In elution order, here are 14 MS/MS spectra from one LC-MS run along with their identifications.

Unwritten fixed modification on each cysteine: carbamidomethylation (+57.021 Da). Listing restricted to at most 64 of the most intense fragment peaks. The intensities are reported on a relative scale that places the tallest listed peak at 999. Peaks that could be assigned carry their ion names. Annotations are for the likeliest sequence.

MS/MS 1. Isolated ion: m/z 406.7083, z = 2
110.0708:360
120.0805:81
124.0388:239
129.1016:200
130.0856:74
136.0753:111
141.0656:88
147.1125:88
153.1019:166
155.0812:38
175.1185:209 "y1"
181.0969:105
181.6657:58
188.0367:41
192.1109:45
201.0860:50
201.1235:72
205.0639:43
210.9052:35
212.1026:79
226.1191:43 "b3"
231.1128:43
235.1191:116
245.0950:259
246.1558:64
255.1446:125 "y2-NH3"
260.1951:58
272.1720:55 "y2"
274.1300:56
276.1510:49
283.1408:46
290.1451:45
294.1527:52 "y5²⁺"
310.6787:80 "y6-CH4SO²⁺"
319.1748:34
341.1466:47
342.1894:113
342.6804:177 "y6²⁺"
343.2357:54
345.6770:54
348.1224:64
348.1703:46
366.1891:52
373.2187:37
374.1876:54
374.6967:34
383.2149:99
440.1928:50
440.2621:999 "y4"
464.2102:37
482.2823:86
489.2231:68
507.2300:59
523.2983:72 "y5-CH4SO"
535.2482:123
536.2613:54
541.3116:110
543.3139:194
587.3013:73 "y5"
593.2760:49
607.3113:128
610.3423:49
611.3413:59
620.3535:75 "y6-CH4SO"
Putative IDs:
1. GAPM[Oxidation]PAPR (99%)
Mass error: +1.2 ppm
Looks chimeric with: HPGGASVQVHAR, 3+, precursor 405.88. Ions: b2 235.12, y2 246.16, y3 383.21, y4 482.28, b6 507.23, y5 610.34

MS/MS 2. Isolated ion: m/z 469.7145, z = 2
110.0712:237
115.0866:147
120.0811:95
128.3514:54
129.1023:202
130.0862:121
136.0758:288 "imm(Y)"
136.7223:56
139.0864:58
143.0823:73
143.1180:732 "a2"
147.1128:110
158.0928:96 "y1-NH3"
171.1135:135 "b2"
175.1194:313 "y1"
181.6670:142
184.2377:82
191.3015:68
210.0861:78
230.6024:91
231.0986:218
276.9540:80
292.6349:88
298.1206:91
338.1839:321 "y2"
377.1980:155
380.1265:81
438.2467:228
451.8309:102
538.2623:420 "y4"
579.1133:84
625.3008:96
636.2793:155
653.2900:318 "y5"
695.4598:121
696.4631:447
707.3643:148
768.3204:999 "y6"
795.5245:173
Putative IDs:
1. AVDDAEYR (99%)
Mass error: +0.3 ppm

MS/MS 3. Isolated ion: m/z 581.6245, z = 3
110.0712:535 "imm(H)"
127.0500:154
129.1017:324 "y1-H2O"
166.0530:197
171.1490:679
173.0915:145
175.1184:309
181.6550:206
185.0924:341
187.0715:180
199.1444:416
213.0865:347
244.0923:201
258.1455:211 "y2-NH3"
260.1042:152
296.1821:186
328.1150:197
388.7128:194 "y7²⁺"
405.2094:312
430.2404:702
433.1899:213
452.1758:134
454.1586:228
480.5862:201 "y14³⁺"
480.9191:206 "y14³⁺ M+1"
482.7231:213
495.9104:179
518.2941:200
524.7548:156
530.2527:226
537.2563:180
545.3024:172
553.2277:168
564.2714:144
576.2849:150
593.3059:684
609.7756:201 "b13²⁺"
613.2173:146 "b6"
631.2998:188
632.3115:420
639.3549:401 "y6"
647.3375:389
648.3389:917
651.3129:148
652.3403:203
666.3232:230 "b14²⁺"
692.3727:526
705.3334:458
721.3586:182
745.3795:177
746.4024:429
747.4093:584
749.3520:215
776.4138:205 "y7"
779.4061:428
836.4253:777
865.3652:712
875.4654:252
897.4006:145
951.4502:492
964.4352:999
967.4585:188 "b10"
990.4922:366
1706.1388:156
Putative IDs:
1. TSDHGDLLGAHGGLHQK (90%)
Mass error: +1.2 ppm
Looks chimeric with: DPDGSVYPSAR, 2+, precursor 582.27. Ions: y1 175.12, b2 213.09, b3 328.12, y4 430.24, y5 593.31, y6 692.37, y7 779.41, y8 836.43, y9 951.45

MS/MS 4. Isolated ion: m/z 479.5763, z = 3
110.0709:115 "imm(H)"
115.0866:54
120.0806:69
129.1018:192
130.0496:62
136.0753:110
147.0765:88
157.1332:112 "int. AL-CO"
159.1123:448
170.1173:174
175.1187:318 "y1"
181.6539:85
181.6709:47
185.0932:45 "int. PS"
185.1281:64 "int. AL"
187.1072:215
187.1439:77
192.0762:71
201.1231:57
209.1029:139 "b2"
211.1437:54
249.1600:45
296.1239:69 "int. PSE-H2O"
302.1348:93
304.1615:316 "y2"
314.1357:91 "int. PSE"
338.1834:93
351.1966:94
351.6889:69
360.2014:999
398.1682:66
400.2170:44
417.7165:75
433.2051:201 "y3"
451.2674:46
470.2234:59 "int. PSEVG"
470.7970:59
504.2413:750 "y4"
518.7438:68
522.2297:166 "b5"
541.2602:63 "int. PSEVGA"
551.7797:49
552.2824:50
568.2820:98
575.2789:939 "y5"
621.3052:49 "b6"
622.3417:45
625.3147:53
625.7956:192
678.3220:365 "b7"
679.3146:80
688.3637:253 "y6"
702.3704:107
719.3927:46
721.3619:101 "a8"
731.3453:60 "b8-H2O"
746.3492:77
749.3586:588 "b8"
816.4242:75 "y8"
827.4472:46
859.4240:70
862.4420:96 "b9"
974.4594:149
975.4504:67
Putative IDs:
1. AHPSEVGALAAEER (99%)
Mass error: +1.1 ppm

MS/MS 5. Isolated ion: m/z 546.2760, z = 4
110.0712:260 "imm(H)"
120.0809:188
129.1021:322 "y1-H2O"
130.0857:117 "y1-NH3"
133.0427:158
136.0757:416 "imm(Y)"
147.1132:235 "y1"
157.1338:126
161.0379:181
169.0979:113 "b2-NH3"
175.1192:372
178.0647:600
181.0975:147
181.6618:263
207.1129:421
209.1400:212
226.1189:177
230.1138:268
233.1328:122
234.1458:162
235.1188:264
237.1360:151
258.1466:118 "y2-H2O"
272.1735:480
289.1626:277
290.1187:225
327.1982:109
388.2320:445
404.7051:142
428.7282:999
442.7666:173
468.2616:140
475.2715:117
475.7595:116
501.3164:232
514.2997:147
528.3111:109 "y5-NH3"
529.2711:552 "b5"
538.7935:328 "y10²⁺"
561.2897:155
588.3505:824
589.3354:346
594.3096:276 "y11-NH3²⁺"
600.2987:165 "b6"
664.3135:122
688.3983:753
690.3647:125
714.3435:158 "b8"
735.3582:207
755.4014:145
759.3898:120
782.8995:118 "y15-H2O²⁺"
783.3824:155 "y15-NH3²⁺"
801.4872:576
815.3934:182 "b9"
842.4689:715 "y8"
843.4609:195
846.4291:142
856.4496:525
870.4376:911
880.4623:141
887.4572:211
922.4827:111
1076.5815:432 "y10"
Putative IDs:
1. KGVEDAGGTYQPHPAEAVVEK (90%)
Mass error: +2.1 ppm

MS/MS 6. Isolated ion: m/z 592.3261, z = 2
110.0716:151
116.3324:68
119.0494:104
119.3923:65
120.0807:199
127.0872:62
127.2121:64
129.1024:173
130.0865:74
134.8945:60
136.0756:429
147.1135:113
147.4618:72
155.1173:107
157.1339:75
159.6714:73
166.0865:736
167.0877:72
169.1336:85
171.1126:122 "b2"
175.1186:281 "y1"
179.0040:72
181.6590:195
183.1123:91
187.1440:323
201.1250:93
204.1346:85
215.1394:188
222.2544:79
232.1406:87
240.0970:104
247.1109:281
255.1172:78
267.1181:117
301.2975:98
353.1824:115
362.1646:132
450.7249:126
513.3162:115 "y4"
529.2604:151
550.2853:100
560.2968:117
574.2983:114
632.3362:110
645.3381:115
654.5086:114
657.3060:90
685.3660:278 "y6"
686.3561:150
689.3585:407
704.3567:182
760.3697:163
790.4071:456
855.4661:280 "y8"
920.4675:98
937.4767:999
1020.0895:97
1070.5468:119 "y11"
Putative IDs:
1. LGSAGLGDQPLR (90%)
Mass error: +1.7 ppm

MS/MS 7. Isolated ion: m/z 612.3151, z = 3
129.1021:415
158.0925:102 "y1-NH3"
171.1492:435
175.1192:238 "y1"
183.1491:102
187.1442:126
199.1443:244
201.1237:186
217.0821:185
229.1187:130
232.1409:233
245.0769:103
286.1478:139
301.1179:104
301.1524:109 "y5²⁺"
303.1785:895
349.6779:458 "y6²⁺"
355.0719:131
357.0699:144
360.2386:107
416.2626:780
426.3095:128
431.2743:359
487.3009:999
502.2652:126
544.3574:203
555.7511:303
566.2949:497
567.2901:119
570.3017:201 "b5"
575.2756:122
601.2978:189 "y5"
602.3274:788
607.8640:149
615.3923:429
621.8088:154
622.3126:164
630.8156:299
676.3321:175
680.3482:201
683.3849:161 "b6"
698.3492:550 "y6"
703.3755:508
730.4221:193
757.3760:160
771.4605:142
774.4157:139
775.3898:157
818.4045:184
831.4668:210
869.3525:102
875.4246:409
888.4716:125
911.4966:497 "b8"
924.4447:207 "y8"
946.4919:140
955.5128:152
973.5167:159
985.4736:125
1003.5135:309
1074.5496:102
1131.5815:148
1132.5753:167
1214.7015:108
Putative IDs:
1. RGQVEILDPEPPEEAR (90%)
Mass error: +0.8 ppm
Looks chimeric with: KVVVTKDETTIVEGAGDTDAIAGR, 4+, precursor 612.08. Ions: y2 232.14, y3 303.18, y4 416.26, b4 426.31, y5 487.30, y6 602.33, y7 703.38, y8 818.40, y9 875.42, b11 1214.70

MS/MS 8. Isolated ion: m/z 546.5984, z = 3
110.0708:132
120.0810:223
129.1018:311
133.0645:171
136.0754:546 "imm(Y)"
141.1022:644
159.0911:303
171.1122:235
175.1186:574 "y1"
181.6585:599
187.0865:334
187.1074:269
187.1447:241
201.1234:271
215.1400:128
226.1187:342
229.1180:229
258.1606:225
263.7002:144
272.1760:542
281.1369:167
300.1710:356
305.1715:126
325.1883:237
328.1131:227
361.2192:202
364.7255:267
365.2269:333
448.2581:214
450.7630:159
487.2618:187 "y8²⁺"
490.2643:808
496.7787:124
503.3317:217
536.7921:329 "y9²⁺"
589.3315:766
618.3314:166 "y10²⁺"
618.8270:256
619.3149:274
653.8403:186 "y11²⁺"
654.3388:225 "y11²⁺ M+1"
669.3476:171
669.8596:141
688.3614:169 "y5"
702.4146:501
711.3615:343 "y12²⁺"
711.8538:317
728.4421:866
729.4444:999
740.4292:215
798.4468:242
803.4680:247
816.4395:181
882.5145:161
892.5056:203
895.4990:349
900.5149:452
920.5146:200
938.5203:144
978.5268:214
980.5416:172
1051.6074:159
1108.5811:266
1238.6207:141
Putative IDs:
1. DTDAYVADVDRLER (90%)
Mass error: +2.5 ppm
Looks chimeric with: KVPQVSTPTLVEVSR, 3+, precursor 547.32. Ions: y3 361.22, y4 490.26, y5 589.33, y6 702.41, b7 740.43, y7 803.47, y8 900.51

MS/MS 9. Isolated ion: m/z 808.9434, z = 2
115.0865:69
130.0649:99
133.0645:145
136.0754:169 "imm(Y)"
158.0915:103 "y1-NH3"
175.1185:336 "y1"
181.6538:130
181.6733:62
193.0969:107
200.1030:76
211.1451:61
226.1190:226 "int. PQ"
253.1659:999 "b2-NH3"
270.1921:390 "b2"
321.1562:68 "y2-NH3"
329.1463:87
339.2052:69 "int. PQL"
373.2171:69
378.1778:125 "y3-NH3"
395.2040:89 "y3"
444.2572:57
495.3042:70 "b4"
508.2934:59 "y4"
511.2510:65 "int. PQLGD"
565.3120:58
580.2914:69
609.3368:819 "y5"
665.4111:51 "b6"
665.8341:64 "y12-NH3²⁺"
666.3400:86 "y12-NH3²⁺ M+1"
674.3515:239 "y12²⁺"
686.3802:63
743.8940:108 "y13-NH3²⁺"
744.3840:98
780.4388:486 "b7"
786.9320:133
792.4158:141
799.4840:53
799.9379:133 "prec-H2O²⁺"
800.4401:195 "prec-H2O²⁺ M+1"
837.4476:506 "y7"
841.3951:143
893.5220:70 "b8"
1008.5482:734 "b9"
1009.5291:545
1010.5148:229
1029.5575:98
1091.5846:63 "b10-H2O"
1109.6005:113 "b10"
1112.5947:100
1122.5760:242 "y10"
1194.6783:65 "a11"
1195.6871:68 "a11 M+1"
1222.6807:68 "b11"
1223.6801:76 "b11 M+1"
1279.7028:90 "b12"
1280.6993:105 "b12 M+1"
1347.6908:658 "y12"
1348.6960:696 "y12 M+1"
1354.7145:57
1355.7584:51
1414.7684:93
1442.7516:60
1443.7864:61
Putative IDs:
1. LRPQLGDLDTIGYR (99%)
Mass error: +2.5 ppm

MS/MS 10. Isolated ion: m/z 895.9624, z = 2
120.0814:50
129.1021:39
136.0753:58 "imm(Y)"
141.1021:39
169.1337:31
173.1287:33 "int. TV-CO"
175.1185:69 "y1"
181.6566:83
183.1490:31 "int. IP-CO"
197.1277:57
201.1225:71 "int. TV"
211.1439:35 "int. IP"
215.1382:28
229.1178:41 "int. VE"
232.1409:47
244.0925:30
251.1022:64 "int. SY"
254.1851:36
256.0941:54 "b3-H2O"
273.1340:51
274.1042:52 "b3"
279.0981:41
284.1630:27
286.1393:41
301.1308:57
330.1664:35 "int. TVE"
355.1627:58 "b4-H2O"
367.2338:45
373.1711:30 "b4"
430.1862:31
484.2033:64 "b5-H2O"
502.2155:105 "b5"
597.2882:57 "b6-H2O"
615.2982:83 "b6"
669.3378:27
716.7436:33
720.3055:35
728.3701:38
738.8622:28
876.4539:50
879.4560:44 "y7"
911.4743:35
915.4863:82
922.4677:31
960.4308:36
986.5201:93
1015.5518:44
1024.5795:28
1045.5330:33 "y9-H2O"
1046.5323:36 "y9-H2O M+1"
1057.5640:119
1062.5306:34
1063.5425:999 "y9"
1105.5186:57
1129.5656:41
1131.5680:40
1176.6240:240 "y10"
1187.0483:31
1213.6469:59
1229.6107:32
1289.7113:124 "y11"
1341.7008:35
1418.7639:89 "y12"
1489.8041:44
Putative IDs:
1. GDTVEIIPSYEELAVR (90%)
Mass error: +0.3 ppm

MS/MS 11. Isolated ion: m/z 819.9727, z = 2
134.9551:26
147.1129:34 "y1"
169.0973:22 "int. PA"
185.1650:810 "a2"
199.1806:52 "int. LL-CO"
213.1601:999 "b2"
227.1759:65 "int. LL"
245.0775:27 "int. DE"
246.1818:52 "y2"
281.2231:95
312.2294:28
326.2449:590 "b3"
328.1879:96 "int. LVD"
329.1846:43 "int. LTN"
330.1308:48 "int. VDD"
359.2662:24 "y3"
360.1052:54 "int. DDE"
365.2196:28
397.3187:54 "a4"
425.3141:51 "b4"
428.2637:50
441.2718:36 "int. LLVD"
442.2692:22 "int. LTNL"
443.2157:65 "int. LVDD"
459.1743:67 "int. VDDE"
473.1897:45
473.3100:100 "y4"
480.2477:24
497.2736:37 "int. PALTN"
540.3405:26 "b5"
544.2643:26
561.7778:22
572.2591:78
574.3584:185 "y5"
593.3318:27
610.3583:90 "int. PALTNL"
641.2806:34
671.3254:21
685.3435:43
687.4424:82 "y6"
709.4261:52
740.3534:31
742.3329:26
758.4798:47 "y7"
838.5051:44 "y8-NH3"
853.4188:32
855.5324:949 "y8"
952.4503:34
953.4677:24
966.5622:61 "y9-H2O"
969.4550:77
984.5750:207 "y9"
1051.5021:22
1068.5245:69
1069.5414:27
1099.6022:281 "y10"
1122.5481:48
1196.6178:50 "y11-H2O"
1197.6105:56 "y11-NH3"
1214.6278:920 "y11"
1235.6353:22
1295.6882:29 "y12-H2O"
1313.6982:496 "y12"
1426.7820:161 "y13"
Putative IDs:
1. VLLVDDEPALTNLVK (99%)
Mass error: +4.2 ppm

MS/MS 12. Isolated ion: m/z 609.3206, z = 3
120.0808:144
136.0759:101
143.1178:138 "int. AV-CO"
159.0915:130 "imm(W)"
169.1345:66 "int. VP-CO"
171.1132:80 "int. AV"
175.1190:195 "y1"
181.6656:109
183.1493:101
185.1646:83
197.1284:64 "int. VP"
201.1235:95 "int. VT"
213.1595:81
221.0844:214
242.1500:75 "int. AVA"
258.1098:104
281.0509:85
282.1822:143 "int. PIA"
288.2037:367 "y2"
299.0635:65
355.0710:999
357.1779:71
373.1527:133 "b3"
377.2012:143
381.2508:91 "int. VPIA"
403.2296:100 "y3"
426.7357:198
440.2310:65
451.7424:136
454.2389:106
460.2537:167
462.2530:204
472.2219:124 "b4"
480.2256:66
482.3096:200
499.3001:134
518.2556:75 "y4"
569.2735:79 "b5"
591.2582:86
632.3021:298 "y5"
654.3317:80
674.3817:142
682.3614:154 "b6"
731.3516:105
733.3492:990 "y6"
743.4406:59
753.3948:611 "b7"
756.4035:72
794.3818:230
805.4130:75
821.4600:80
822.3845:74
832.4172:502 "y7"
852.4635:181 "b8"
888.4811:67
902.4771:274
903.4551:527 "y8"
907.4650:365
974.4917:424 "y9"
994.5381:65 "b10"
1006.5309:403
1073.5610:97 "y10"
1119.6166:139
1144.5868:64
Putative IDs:
1. WGEVPIAVAAVTNDDLR (99%)
Mass error: +1.6 ppm

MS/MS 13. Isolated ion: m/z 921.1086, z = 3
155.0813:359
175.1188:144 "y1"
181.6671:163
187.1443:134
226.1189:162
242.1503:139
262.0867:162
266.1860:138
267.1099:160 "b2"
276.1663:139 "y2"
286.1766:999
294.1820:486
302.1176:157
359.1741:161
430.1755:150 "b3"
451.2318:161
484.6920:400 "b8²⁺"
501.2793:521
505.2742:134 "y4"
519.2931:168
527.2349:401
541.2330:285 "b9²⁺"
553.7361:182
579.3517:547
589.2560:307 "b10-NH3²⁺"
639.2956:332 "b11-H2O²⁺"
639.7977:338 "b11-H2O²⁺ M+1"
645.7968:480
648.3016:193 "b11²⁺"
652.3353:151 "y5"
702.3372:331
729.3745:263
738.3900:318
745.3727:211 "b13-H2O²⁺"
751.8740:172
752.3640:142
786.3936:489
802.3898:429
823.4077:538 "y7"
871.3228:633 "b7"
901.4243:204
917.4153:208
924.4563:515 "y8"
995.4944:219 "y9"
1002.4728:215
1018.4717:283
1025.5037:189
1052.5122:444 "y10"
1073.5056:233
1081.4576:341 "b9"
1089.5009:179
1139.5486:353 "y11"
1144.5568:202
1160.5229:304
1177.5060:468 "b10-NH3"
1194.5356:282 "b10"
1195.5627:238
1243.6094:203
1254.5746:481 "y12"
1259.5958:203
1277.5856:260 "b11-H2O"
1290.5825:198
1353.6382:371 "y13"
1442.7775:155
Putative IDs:
1. EHYPDDNPIITIVDSGATGNFTQTR (99%)
Mass error: +1.8 ppm

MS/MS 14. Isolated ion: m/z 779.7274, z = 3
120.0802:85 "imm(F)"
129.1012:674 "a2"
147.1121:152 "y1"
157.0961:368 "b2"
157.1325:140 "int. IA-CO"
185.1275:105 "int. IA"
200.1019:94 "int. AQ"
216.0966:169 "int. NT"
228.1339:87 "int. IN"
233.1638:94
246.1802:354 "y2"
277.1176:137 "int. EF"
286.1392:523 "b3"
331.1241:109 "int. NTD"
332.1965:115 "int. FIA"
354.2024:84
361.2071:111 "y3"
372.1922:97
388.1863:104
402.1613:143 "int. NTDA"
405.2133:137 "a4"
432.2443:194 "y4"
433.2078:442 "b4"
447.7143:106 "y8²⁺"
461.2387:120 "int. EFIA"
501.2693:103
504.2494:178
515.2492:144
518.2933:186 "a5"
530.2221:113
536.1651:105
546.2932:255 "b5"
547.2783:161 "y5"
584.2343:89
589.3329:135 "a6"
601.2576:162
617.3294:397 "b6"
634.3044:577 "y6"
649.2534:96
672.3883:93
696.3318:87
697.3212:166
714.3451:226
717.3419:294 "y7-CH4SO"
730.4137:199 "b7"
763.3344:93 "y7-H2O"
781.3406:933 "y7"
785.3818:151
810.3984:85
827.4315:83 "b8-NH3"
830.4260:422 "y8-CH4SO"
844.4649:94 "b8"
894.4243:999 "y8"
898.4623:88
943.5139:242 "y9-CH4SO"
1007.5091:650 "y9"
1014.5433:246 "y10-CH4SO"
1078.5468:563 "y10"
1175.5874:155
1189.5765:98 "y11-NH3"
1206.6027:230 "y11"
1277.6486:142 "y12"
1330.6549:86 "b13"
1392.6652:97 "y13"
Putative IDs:
1. GVEFIAINTDAQALLM[Oxidation]SDADVK (99%)
Mass error: +1.5 ppm

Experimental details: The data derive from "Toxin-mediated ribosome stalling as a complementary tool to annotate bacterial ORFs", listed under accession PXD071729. Organism(s): Mycobacterium tuberculosis H37Rv. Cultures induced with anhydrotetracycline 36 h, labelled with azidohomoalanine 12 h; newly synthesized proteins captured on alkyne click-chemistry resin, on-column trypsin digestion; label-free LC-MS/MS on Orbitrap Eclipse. The digest was prepared with trypsin. Recorded on Orbitrap Eclipse.